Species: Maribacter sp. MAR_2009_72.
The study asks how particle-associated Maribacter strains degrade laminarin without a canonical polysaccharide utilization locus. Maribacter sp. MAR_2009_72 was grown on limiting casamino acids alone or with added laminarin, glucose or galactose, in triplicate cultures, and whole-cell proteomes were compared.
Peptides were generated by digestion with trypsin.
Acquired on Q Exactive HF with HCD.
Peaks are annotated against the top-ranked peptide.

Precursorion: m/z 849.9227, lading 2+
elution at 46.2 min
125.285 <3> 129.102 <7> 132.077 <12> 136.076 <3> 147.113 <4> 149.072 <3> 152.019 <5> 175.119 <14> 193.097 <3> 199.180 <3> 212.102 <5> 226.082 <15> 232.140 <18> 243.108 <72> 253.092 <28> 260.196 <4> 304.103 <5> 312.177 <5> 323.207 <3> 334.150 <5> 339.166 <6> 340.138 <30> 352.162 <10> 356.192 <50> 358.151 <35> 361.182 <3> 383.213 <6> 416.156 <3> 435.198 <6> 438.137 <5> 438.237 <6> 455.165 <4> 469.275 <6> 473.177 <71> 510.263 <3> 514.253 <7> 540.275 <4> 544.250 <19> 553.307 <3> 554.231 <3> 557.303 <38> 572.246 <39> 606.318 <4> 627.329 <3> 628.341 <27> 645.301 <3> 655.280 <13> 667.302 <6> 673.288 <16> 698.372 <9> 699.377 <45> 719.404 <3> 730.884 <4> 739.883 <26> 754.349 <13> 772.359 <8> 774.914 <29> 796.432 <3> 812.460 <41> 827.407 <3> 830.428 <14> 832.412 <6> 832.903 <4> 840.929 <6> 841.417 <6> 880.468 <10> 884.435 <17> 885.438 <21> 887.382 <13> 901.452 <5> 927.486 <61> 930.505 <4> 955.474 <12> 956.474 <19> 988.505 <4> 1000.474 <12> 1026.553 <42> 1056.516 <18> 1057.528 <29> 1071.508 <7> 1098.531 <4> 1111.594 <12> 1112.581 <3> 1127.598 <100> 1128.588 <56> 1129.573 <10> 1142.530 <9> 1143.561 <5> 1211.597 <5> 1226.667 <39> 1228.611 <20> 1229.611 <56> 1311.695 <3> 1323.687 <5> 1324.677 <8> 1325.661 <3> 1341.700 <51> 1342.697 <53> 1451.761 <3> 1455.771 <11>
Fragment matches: 175.119 y1 +R; 232.140 y2 +G; 361.182 y3 +E; 557.303 y5 +PV; 628.341 y6 +A; 699.377 y7 +A; 812.460 y8 +I; 927.486 y9 +D; 1026.553 y10 +V; 1127.598 y11 +T; 1226.667 y12 +V; 1341.700 y13 +D; 739.883 y14++ +H; 358.151 b3 +GYH; 473.177 b4 +D; 572.246 b5 +V; 673.288 b6 +T; 772.359 b7 +V; 887.382 b8 +D; 1000.474 b9 +I; 1071.508 b10 +A; 1142.530 b11 +A; 540.275 y5-NH3; 1323.687 y13-H2O; 1324.677 y13-NH3; 730.884 y14-H2O++; 340.138 b3-H2O; 455.165 b4-H2O; 554.231 b5-H2O; 655.280 b6-H2O; 754.349 b7-H2O; 435.198 b8-H2O++; 193.097 a2; 544.250 a5; 645.301 a6; 840.929 precursor-H2O++; 841.417 precursor-NH3++; 253.092 int(HD); 352.162 int(HDV); 416.156 int(YHD); 136.076 immonium Y; 1342.697 y13 M+1
Plausible peptides:
1. GYHDVTVDIAAPVEGR 0.99
PTMs: none
Calculated monoisotopic mass: 1697.8373 Da
Intensity explained: 59%
Bonds covered: 13 of 15
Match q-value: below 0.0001
Order not fixed by the main ion series: G1-Y2, P12-V13
Another precursor seems to contribute: NQLLTATAGEAIMAHR, charge 2, m/z 848.94; its peaks: 243.108 b2; 312.177 y2; 356.192 b3; 383.213 y3; 469.275 b4; 514.253 y4; 698.372 y6; 884.435 y8; 955.474 y9; 1056.516 y10; 1228.611 y12